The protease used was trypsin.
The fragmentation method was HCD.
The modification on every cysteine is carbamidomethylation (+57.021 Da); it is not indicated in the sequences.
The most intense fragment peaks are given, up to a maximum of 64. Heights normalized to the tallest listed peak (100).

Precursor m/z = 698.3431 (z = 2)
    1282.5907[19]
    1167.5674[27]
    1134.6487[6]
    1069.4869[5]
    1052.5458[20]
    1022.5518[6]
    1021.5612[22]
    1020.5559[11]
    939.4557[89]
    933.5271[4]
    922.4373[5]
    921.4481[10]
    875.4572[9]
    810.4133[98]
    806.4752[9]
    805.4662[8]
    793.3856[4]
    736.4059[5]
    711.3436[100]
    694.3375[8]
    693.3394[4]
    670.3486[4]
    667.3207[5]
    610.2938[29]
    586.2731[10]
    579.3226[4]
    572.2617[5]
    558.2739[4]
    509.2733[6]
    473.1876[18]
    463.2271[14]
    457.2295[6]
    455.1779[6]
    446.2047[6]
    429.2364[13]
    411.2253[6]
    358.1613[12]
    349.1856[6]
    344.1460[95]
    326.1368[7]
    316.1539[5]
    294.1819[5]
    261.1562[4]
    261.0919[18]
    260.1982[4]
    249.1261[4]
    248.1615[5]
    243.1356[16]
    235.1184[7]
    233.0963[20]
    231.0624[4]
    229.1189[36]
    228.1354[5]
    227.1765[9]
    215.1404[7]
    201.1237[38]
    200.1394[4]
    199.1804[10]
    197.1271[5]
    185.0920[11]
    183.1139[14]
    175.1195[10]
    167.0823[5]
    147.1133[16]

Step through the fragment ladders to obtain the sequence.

For precursor m/z 698.3431 and charge 2+: neutral mass 1394.672 Da.

Reading the y ions from the C-terminus, with water plus a proton (19.018) as the start:
y1 175.1195: +156.1017 = R
y3 349.1856: +174.0661 = maybe S + S
y4 463.2271: +114.0415 = N
y5 610.2938: +147.0667 = F
y6 711.3436: +101.0498 = T
y7 810.4133: +99.0697 = V
y8 939.4557: +129.0424 = E
y9 1052.5458: +113.0901 = L/I
y10 1167.5674: +115.0216 = D
y11 1282.5907: +115.0233 = D
Gap from the last y ion to MH+: 113.09 = L/I

b series, read from the N-terminus, starting from a proton (1.007):
b2 229.1189: +228.1116 = a gap, perhaps D + L/I, or E + V, or M + P
b3 344.1460: +115.0271 = D
b4 457.2295: +113.0835 = L/I
b5 586.2731: +129.0436 = E

So far the sequence reads LDDLEVTFN[gap 174.0661]R, with masses in place of the unread parts. Leu and Ile weigh the same, so both are written L.

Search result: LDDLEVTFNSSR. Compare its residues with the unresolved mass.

Gap 174.0661 -> SS (174.064)
Whole peptide: calculated 1394.668 Da, measured 1394.672.

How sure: almost certain
Annotation: 175.1195 (y1) | 201.1237 (a2) | 215.1404 (int LE-CO) | 229.1189 (b2) | 231.0624 (int DD) | 243.1356 (int LE) | 249.1261 (int TF) | 316.1539 (a3) | 326.1368 (b3-H2O) | 344.1460 (b3) | 349.1856 (y3) | 358.1613 (int DLE) | 429.2364 (a4) | 446.2047 (y4-NH3) | 457.2295 (b4) | 463.2271 (y4) | 473.1876 (int DDLE) | 586.2731 (b5) | 610.2938 (y5) | 693.3394 (y6-H2O) | 711.3436 (y6) | 793.3856 (y7-NH3) | 810.4133 (y7) | 921.4481 (y8-H2O) | 922.4373 (y8-NH3) | 939.4557 (y8) | 1052.5458 (y9) | 1167.5674 (y10) | 1282.5907 (y11)